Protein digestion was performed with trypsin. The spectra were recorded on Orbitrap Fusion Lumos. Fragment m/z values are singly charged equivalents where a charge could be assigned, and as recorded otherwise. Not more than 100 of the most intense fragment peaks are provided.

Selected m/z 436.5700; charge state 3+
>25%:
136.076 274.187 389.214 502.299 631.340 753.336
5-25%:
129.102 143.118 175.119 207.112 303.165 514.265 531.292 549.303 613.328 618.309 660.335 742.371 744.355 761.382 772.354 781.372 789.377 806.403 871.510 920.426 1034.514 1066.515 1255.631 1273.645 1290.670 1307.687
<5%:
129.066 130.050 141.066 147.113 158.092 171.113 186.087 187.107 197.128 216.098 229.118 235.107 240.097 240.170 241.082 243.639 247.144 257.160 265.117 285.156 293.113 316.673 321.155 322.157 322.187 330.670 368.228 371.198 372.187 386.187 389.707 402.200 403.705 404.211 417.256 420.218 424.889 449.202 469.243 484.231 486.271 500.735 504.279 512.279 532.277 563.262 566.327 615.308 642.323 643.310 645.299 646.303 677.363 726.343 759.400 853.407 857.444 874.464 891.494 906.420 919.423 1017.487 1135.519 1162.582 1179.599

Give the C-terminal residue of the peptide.
R, arginine.

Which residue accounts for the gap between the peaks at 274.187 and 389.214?
Gap of 115.027 observed, consistent with residue mass 115.027 for aspartate (D).

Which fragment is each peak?
| m/z | ion |
|---|---|
| 175.12 | y1 +R |
| 274.19 | y2 +V |
| 389.21 | y3 +D |
| 502.30 | y4 +I |
| 631.34 | y5 +E |
| 759.40 | y6 +Q |
| 1179.60 | y9 +KYE |
| 129.10 | b2++ +KK |
| 549.30 | b4 +YE |
| 677.36 | b5 +Q |
| 806.40 | b6 +E |
| 403.71 | b6++ |
| 1034.51 | b8 +ID |
| 158.09 | y1-NH3 |
| 257.16 | y2-NH3 |
| 372.19 | y3-NH3 |
| 613.33 | y5-H2O |
| 742.37 | y6-NH3 |
| 1162.58 | y9-NH3 |
| 240.17 | b2-NH3 |
| 531.29 | b4-H2O |
| 532.28 | b4-NH3 |
| 660.34 | b5-NH3 |
| 330.67 | b5-NH3++ |
| 789.38 | b6-NH3 |
| 1017.49 | b8-NH3 |
| 1307.69 | prec |
| 229.12 | int. ID |
| 265.12 | int. YE-CO |
| 293.11 | int. YE |
| 136.08 | imm Y |

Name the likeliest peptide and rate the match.
KKYEQEIDVR
Confidence: almost certain, 99%

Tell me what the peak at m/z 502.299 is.
The peak at m/z 502.299 is the ion y4, which here means the last 4 residues (IDVR), charge 1+.

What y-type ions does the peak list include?
y1, y2, y3, y4, y5, y6 and y9.